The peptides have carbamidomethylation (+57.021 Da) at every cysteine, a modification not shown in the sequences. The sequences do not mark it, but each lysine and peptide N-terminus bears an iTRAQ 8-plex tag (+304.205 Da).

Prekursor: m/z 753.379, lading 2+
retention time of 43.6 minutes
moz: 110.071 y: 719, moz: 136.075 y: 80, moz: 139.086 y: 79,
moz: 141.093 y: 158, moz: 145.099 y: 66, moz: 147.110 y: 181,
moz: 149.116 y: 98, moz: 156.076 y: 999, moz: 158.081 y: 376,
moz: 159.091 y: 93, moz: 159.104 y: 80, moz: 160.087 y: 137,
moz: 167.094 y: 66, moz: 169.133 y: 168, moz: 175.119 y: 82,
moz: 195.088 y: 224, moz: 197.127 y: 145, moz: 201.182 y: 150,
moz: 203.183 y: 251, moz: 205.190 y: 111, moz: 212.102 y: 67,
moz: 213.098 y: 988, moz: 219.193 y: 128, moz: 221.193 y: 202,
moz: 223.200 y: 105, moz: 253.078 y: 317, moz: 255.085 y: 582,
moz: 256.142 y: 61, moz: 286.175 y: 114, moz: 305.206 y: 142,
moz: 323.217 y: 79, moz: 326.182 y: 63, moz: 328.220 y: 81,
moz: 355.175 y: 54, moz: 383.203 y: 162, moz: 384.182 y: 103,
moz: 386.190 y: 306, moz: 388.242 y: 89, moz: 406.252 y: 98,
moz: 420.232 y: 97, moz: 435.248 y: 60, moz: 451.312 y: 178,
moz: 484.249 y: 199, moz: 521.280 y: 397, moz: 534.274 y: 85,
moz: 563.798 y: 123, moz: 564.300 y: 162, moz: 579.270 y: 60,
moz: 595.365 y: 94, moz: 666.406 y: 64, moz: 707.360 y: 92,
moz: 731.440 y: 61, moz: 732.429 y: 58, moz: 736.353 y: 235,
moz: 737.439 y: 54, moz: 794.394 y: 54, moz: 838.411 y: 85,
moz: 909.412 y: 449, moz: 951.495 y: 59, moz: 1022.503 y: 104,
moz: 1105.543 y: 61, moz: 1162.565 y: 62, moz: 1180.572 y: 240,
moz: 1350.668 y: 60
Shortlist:
#1 TDWSDITGIGH	secure, 99%
Explained intensity: 45%; Bond coverage: 10 of 10; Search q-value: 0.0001; Precursor neutral mass: 1504.743 Da
Peak assignments: 110.07 = imm H, 156.08 = y1, 159.09 = imm W, 195.09 = y2-H2O, 213.10 = y2, 326.18 = y3, 383.20 = y4, 406.25 = b1, 484.25 = y5, 521.28 = b2, 707.36 = b3, 794.39 = b4, 909.41 = b5, 1022.50 = b6, 1105.54 = b7-H2O, 1162.57 = b8-H2O, 1180.57 = b8, 1350.67 = b10

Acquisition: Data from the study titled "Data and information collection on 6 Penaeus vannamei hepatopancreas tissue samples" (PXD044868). Source organism: Penaeus vannamei. Recorded for this sample: material: hepatopancreas; treatment: white spot syndrome virus infection; time: 12 h post infection. Enzymatic digestion was performed using trypsin. Acquisition was done on Q Exactive HF.